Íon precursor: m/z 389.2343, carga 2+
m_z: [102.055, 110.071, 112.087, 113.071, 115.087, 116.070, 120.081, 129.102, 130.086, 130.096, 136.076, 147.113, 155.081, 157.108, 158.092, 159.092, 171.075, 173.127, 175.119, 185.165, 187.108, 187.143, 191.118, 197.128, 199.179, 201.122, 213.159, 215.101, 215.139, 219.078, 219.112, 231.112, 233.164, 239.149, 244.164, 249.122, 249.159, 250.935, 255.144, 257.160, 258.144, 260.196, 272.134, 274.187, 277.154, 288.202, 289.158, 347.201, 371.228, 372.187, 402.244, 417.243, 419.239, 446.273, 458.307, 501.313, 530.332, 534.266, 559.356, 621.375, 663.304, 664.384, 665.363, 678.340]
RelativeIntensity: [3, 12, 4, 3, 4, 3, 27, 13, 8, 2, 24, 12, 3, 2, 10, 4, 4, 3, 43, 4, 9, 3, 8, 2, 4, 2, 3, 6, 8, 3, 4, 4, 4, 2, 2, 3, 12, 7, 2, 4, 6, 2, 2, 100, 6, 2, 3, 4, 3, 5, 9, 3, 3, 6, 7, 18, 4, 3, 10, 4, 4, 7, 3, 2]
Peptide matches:
* IYVLGGR [0.80]
* LYVIGGR [0.15]
Leucine and isoleucine cannot be told apart here.
Precursor neutral mass: 776.454 Da
Assignments (first sequence):
m/z 112.087: R-NH3 immonium
m/z 136.076: Y immonium
m/z 157.108: y1-H2O
m/z 158.092: y1-NH3
m/z 175.119: y1
m/z 249.159: a2
m/z 272.134: y3-NH3
m/z 277.154: b2
m/z 289.158: y3
m/z 402.244: y4
m/z 501.313: y5
m/z 664.384: y6

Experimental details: Source species: Homo sapiens. Sample conditions: strain: VCaP; material: prostate cancer cell line. Digest: trypsin. Note that the data were acquired on Q Exactive Plus with HCD fragmentation.